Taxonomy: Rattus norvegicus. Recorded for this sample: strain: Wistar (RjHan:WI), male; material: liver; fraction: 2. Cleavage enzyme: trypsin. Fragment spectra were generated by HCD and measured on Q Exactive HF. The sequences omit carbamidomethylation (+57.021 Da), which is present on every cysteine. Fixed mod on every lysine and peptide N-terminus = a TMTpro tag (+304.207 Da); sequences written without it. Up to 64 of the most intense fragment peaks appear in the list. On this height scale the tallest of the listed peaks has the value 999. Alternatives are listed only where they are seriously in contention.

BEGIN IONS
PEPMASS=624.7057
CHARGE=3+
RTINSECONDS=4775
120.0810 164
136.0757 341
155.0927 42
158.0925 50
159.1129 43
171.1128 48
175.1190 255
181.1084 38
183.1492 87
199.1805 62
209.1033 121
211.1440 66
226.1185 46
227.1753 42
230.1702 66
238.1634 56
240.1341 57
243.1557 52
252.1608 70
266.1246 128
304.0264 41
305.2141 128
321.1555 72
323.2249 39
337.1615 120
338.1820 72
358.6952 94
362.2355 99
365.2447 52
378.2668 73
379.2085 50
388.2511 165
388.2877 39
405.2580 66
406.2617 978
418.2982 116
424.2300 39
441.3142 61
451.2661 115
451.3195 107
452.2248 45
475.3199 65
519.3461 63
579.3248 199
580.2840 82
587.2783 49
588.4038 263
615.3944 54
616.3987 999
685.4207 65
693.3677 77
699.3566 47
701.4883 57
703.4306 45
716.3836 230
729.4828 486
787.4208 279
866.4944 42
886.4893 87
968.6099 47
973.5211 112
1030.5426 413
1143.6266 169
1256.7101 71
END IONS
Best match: TPILLGSVAHQIYR
Estimated probability: 0.99
PTMs: only the fixed ones | Molecular formula: C80[13C]7H143N21[15N]2O22 | Calculated monoisotopic mass: 1871.0954 Da | Precursor mass error: -0.0 ppm | Explained intensity: 77% | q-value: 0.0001 | Protein's organism: Rattus norvegicus | Precursor neutral mass: 1871.095 Da | Order not fixed by the main ion series: P2-I3
What each peak is: Y immonium 136.08, y1-NH3 158.09, int(LG) 171.11, y1 175.12, int(AH-CO) 181.11, int(PI-CO) 183.15, int(IL-CO) 199.18, int(AH) 209.10, int(PI) 211.14, int(IL) 227.18, int(HQ) 266.12, tag ion 305.21, y2-NH3 321.16, int(AHQ) 337.16, y2 338.18, y5++ 358.70, a1 378.27, int(HQI) 379.21, b1 406.26, y3 451.27, a2 475.32, y4 579.32, a3 588.40, b3 616.40, y5-NH3 699.36, a4 701.49, y5 716.38, b4 729.48, y6 787.42, y7 886.49, b7-H2O 968.61, y8 973.52, y9 1030.54, y10 1143.63, y11 1256.71